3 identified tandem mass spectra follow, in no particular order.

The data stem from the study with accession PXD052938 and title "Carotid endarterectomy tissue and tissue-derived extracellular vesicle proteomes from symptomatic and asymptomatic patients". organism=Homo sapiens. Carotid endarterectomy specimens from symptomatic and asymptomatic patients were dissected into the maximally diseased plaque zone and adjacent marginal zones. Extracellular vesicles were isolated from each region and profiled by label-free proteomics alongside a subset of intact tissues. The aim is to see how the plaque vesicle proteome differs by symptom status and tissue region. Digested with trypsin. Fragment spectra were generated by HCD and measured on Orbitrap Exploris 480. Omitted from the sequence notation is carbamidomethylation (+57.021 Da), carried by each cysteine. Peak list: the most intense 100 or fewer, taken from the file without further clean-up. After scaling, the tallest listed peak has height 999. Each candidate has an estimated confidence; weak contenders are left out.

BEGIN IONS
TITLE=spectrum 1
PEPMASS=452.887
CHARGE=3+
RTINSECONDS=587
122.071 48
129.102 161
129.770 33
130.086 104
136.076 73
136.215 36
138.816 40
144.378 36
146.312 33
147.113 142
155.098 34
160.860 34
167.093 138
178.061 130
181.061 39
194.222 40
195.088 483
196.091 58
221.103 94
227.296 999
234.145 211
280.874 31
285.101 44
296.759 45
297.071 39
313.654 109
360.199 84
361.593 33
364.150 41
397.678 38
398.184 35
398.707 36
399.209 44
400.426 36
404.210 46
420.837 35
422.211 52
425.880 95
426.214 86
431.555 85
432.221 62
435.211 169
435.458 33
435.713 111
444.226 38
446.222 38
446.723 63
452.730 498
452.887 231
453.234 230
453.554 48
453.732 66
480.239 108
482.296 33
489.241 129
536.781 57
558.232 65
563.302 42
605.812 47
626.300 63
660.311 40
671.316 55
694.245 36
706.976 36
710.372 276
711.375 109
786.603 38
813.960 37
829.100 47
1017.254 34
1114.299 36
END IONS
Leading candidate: M(ox)HLYGLHEGQR [90%]
Fragment annotation:
360.199,y3 +GQR
489.241,y4 +E
626.300,y5 +H
313.654,y5 2+
398.707,y7 2+ +GL
480.239,y8 2+ +Y
536.781,y9 2+ +L
285.101,b2 +M(ox)H
221.103,b2-CH4SO
431.555,prec-CH4SO 3+
452.887,prec 3+
136.076,Y immonium

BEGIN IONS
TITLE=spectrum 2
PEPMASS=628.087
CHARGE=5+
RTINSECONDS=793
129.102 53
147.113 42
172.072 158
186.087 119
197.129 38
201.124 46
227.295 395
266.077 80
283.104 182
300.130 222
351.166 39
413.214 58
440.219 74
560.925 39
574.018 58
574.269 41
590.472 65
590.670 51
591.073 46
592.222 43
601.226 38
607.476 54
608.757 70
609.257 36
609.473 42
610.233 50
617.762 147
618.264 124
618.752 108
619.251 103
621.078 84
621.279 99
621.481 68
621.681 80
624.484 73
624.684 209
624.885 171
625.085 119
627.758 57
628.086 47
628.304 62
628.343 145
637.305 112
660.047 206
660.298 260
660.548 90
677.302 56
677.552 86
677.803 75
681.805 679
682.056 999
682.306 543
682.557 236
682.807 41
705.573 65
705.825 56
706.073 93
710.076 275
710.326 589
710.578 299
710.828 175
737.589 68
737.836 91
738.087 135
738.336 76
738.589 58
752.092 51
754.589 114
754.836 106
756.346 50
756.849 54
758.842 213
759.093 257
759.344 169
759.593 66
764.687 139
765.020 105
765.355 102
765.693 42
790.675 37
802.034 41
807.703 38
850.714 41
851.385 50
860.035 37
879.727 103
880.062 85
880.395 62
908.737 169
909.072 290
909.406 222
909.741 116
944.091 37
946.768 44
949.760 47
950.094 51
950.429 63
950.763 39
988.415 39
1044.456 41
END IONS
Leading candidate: NGQISSEEPKQEEEREQGSDEISHHEK [99%]
Fragment annotation:
147.113,y1 +K
637.305,y5
440.219,y7 2+ +EI
560.925,y14 3+
764.687,y19 3+
807.703,y20 3+ +E
850.714,y21 3+ +E
879.727,y22 3+ +S
172.072,b2 +NG
300.130,b3 +Q
413.214,b4 +I
908.737,b24 3+
129.102,y1-H2O
283.104,b3-NH3
624.484,prec-H2O 5+
624.684,prec-NH3 5+
628.086,prec 5+
624.885,prec-NH3 5+ iso1
625.085,prec-NH3 5+ iso2
765.020,y19 3+ iso1
765.355,y19 3+ iso2
765.693,y19 3+ iso3
880.062,y22 3+ iso1
880.395,y22 3+ iso2
909.072,b24 3+ iso1
909.406,b24 3+ iso2
909.741,b24 3+ iso3

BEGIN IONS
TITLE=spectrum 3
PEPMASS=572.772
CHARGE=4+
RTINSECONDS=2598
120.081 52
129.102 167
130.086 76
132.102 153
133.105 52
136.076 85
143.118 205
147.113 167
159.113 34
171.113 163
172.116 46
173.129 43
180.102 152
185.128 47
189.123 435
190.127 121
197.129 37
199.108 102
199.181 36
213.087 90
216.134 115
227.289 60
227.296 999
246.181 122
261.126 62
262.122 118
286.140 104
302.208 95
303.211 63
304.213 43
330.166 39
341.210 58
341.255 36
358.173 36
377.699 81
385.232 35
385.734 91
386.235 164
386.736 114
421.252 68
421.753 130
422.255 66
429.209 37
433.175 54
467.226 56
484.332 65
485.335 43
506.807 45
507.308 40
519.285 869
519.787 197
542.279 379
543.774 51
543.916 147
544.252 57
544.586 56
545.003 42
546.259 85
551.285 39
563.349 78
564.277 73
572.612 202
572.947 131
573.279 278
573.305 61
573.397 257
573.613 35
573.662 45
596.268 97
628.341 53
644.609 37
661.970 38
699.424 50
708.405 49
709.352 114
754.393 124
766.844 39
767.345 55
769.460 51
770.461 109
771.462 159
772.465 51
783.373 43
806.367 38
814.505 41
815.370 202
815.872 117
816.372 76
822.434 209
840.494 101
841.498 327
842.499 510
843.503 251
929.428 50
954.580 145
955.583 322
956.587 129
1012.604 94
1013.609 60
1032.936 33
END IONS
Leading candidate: IM(ox)GLDLPDGGHLTHGYM(ox)SDVK [90%]
Fragment annotation:
147.113,y1 +K
246.181,y2 +V
815.370,y7
766.844,y14 2+
543.916,y15 3+ +P
929.428,y17 2+ +DL
261.126,b2 +IM(ox)
546.259,b5 +GLD
129.102,y1-H2O
130.086,y1-NH3
806.367,y15-H2O 2+
197.129,b2-CH4SO
136.076,Y immonium
544.252,y15 3+ iso1
544.586,y15 3+ iso2
767.345,y14 2+ iso1
816.372,y7 iso1
Probably co-isolated: KLVAASQAALGL (2+, m/z 571.35): y1 132.102, y2 189.123, y3 302.208, b3 341.255, b8 769.460, b9 840.494